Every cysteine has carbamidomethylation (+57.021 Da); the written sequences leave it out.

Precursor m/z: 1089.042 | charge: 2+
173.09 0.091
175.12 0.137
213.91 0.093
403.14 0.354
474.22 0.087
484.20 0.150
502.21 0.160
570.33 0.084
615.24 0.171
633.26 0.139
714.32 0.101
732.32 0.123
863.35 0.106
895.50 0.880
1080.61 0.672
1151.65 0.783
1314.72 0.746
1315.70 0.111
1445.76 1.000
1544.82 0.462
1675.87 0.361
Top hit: TADDVMVMYAGKPVEQAPVR
Probability: 0.99
PTMs: none
Molecular formula: C94H153N25O30S2
Monoisotopic mass: 2176.0657 Da
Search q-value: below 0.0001
Precursor neutral mass: 2176.069 Da
Order not fixed by the main ion series: T1-A2, G11-K12, P13-E15, Q16-V19
Matched peaks:
175.12  y_1
570.33  y_5
895.50  y_8
1080.61  y_10
1151.65  y_11
1314.72  y_12
1445.76  y_13
1544.82  y_14
1675.87  y_15
173.09  b_2
403.14  b_4
502.21  b_5
633.26  b_6
732.32  b_7
863.35  b_8
484.20  b_5-H2O
615.24  b_6-H2O
714.32  b_7-H2O
474.22  a_5

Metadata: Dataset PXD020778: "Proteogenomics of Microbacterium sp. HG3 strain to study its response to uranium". The origin of the sample is Microbacterium sp. Conditions of this sample: strain: HG3. Proteins were subjected to digestion with trypsin. The instrument used was Q Exactive HF.